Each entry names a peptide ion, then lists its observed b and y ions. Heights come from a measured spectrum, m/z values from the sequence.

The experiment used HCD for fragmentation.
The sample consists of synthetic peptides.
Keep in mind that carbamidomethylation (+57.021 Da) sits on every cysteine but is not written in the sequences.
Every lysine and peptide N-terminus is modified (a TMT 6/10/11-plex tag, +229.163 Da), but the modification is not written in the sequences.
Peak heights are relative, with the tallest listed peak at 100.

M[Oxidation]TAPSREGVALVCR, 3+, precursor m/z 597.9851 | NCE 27
175.1190 68 y1
335.1496 6 y2
377.2056 15 b1
434.2180 9 y3
445.2418 26 b6++
509.7631 18 b7++
538.2738 9 b8++
547.3021 18 y4
549.2904 35 b3
587.8080 9 b9++
618.3392 44 y5
622.3324 21 y11++
623.3266 24 b10++
657.8510 100 y12++
679.8686 41 b11++
708.3748 35 y13++
717.4076 6 y6
729.4028 44 b12++
774.4291 18 y7
809.4182 26 b13++
903.4717 12 y8

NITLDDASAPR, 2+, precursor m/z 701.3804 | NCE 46
175.1190 44 y1
272.1717 36 y2
343.2088 12 y3
344.2131 100 b1
430.2408 8 y4
457.2972 36 b2
501.2780 71 y5
558.3448 39 b3
616.3049 27 y6
671.4290 8 b4
731.3318 6 y7
786.4559 18 b5
844.4159 4 y8
901.4828 32 b6
945.4636 4 y9
972.5200 6 b7
1059.5520 2 b8

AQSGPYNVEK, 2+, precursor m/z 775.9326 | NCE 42
301.2073 100 b1
376.2757 97 y1
429.2659 80 b2
505.3183 54 y2
516.2979 40 b3
518.2872 2 y7++
573.3194 48 b4
604.3867 23 y3
670.3721 6 b5
718.4297 21 y4
833.4355 15 b6
881.4930 5 y5
947.4784 36 b7
978.5458 10 y6
1035.5673 11 y7
1046.5469 6 b8
1122.5992 7 y8
1175.5895 5 b9

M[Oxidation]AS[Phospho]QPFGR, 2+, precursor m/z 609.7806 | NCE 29
175.1190 33 y1
232.1404 15 y2
377.2056 19 b1
379.2088 4 y3
448.2427 15 b2
476.2616 100 y4
604.3202 93 y5
615.2411 8 b3
743.2997 8 b4
1044.4423 7 b7